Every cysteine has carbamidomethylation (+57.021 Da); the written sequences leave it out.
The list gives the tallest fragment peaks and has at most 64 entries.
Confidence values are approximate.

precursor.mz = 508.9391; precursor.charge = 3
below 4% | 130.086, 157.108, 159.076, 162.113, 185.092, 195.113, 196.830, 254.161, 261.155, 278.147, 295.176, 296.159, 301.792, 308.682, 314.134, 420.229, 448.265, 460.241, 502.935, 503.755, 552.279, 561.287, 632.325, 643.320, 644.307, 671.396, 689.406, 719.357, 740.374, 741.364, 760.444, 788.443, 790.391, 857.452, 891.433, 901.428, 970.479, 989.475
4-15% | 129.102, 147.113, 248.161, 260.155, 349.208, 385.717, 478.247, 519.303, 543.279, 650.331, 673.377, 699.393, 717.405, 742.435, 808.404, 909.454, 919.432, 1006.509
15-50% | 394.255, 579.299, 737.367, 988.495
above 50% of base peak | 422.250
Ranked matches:
- RPPAPPTASATETTK | high
PTMs: none; Precursor error: +0.7 ppm; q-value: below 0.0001; Protein's organism: Sordaria macrospora
Labelled peaks: 147.11 [y1 +K], 248.16 [y2 +T], 349.21 [y3 +T], 478.25 [y4 +E], 579.30 [y5 +T], 650.33 [y6 +A], 737.37 [y7 +S], 808.40 [y8 +A], 909.45 [y9 +T], 1006.51 [y10 +P], 503.76 [y10^2], 552.28 [y11^2 +P], 254.16 [b2 +RP], 422.25 [b4 +PA], 519.30 [b5 +P], 260.16 [b5^2], 308.68 [b6^2 +P], 717.41 [b7 +T], 788.44 [b8 +A], 129.10 [y1-18], 130.09 [y1-17], 460.24 [y4-18], 561.29 [y5-18], 632.33 [y6-18], 719.36 [y7-18], 790.39 [y8-18], 891.43 [y9-18], 988.50 [y10-18], 989.48 [y10-17], 543.28 [y11-18^2], 699.39 [b7-18], 385.72 [b8-18^2], 394.26 [a4], 689.41 [a7], 760.44 [a8], 502.94 [p-18^3], 159.08 [internal AS], 195.11 [internal PP], 296.16 [internal PPT]

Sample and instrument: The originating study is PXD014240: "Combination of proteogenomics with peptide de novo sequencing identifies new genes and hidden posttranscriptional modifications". Taxon: Sordaria macrospora. Conditions of this sample: strain: R19027 (wild type); genotype: wild type; genome: PRJNA391581; material: mycelium; time: 7 days; medium: BMM liquid medium; method: trypsin digestion, pH 8. The proteins underwent trypsin digestion.